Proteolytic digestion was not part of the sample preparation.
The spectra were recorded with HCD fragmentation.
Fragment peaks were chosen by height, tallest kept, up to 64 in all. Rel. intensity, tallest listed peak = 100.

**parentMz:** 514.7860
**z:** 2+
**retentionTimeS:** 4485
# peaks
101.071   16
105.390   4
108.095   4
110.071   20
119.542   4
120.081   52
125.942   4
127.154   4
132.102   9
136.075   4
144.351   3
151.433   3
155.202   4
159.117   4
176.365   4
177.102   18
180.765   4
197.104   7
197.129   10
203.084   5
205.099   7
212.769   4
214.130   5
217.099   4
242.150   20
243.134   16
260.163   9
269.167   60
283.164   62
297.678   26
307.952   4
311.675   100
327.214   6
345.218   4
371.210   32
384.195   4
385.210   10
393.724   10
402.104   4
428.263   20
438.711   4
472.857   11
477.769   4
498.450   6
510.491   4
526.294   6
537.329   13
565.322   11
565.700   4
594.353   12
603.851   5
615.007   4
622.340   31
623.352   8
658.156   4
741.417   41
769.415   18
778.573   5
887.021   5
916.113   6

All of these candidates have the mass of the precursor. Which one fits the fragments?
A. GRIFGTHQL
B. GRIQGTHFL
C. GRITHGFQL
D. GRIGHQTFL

Option C.

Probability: 0.99
Peak identities: y1+ 132.10, y2+ 260.16, b2+ 214.13, b3+ 327.21, b4+ 428.26, b5+ 565.32, b5++ 283.16, b6+ 622.34, b6++ 311.68, b7+ 769.42, b7++ 385.21, y2-H2O+ 242.15, y2-NH3+ 243.13, b2-NH3+ 197.10, a5+ 537.33, a6+ 594.35, a7+ 741.42, internal GF-CO 177.10, internal GF 205.10, Imm-Q 101.07, Imm-H 110.07, Imm-F 120.08